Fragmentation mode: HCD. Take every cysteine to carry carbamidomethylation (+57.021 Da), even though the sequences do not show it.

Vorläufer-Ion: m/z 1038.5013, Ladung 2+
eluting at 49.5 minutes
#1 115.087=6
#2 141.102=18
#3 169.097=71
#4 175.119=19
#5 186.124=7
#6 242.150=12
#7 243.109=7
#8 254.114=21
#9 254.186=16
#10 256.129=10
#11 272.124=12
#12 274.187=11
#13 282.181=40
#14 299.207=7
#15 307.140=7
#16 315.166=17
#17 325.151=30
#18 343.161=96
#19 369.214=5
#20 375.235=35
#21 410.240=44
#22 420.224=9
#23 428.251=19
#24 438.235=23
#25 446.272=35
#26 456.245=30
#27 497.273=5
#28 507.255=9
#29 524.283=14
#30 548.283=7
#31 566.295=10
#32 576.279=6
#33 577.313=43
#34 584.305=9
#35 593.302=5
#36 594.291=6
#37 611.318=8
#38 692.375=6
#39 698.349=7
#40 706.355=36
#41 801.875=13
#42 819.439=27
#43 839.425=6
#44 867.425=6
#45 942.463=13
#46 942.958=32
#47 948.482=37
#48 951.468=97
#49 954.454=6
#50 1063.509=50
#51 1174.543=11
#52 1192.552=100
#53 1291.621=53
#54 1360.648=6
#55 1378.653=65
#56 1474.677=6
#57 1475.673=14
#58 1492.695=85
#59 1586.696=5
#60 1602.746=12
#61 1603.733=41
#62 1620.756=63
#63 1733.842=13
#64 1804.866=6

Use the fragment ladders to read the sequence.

A neutral mass of 2074.988 Da follows from the precursor at m/z 1038.5013 with charge 2+.

The y-ion series, read from the C-terminus, with a start of 19.018 (water plus a proton):
y1 175.119: +156.101 = R
y2 274.187: +99.068 = V
y3 375.235: +101.048 = T
y4 446.272: +71.037 = A
y5 577.313: +131.041 = M
y6 706.355: +129.042 = E
y7 819.439: +113.084 = L/I
y8 948.482: +129.043 = E
y9 1063.509: +115.027 = D
y10 1192.552: +129.043 = E
y11 1291.621: +99.069 = V
y12 1378.653: +87.032 = S
y13 1492.695: +114.042 = N
y14 1620.756: +128.061 = Q
y15 1733.842: +113.086 = L/I
y16 1804.866: +71.024 = A
The whole peptide (MH+) lies 271.13 above the last y ion, matching tentatively D + R, order unknown

b-ion series, N-terminus onward, starting at 1.007 (a proton):
b(n) 272.124: +271.117 = tentatively D + R, order unknown
b(n) 343.161: +71.037 = A
b(n) 456.245: +113.084 = L/I
b(n) 584.305: +128.060 = Q
b(n) 698.349: +114.044 = N

That gives <gap 271.117>ALQNSVEDELEMATVR; these steps do not settle the rest. I and L are not distinguished.

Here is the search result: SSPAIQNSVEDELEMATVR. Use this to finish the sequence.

Gap 271.117 -> SSP (271.117)
Peptide mass: 2074.984 Da (calculated).

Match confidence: very strong
Peak annotations: 141.102 = internal-PA-CO | 169.097 = internal-PA | 175.119 = y1 | 242.150 = internal-IQ | 243.109 = internal-QN | 254.114 = b3-H2O | 256.129 = internal-SPA | 272.124 = b3 | 274.187 = y2 | 282.181 = internal-PAI | 315.166 = a4 | 325.151 = b4-H2O | 343.161 = b4 | 369.214 = internal-SPAI | 375.235 = y3 | 410.240 = internal-PAIQ | 428.251 = a5 | 438.235 = b5-H2O | 446.272 = y4 | 456.245 = b5 | 524.283 = internal-PAIQN | 566.295 = b6-H2O | 577.313 = y5 | 584.305 = b6 | 611.318 = internal-PAIQNS | 698.349 = b7 | 706.355 = y6 | 801.875 = y14-H2O++ | 819.439 = y7 | 867.425 = y15++ | 942.463 = y17-H2O++ | 942.958 = y17-NH3++ | 948.482 = y8 | 951.468 = y17++ | 1063.509 = y9 | 1174.543 = y10-H2O | 1192.552 = y10 | 1291.621 = y11 | 1360.648 = y12-H2O | 1378.653 = y12 | 1474.677 = y13-H2O | 1475.673 = y13-NH3 | 1492.695 = y13 | 1602.746 = y14-H2O | 1603.733 = y14-NH3 | 1620.756 = y14 | 1733.842 = y15 | 1804.866 = y16